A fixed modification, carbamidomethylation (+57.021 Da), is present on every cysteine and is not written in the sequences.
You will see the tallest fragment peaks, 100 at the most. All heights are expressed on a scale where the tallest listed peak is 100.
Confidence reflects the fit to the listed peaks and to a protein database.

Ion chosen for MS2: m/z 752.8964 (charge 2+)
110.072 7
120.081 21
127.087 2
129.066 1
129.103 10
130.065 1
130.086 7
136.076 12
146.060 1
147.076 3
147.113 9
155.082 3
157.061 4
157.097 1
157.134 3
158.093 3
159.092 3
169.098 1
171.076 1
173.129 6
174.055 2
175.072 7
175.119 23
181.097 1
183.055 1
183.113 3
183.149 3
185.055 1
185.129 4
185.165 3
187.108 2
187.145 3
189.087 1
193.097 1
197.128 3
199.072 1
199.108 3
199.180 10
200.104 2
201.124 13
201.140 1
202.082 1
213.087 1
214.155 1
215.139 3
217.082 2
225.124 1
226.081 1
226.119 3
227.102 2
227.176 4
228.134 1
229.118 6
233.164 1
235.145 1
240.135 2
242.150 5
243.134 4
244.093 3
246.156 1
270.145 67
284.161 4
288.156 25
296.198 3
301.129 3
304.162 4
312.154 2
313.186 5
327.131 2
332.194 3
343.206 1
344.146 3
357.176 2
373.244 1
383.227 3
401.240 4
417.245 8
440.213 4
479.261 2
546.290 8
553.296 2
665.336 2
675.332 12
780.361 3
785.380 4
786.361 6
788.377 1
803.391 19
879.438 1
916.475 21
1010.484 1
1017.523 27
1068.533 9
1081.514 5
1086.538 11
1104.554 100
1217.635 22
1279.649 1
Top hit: SSLISTLQEELER (99%)
Molecular formula: C63H109N17O25
Precursor mass error: +0.1 ppm
Bonds covered: 11 of 12
Neutral mass: 1503.778 Da
Matched peaks: 1104.554: y9, 270.145: b3-H2O, 1017.523: y8, 288.156: b3, 175.119: y1, 1217.635: y10, 916.475: y7, 803.391: y6, 201.124: internal SL, 675.332: y5, 1086.538: y9-H2O, 199.180: internal LI-CO, 417.245: y3, 546.290: y4, 175.072: b2, 173.129: internal SL-CO, 786.361: y6-NH3, 242.150: internal LQ, 227.176: internal LI, 243.134: internal EL, 401.240: b4, 785.380: y6-H2O, 157.061: b2-H2O, 304.162: y2, 187.145: internal TL-CO, 197.128: internal TL-H2O, 158.093: y1-NH3, 147.076: a2, 183.113: internal SL-H2O, 215.139: internal TL, 383.227: b4-H2O, 373.244: a4, 225.124: internal EL-H2O, 171.076: internal ST-H2O, 189.087: internal ST, 214.155: internal LQ-CO

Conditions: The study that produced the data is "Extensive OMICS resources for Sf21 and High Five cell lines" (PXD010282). The study's record names Spodoptera frugiperda and Trichoplusia ni. Experimental condition: strain: Sf21; material: cells; extract: tryptic peptides, high pH reversed-phase prefractionated; method: MaxQuant Andromeda peak list, HCD FTMS. Digestion enzyme: trypsin. Peaks come from MaxQuant's processed lists, in which most multiply charged fragments are given as 1+.